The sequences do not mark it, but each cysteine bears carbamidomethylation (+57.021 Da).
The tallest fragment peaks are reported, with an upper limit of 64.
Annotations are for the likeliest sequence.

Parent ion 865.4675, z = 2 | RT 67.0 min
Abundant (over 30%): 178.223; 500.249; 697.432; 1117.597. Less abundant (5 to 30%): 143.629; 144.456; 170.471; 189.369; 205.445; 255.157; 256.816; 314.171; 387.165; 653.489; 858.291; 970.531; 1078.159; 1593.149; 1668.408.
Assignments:
- 314.17: internal AEL
- 387.17: b3+
- 500.25: b4+
- 697.43: y7+
- 970.53: y10+
- 1117.60: y11+
Rank 1: WAELIFTGDPGLAIAR
Conf.: 90%
Modified residues: none | Chemical formula: C81H124N20O22 | Calculated mass: 1728.9199 Da | Mass error: +0.3 ppm | Bond coverage: 5 of 15 | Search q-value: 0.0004 | Order taken from the database: W1-E3, T7-D9, P10-R16

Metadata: Source organism: Mycolicibacterium smegmatis. Sample details: material: cells; genotype: wild type (untagged); time: stationary phase (24 h); medium: Middlebrook 7H9 with 0.2% glycerol and 0.05% Tween 80; extract: anti-FLAG immunoprecipitation eluate. Digestion enzyme: trypsin. Instrument = Orbitrap Fusion Lumos; fragmentation = HCD.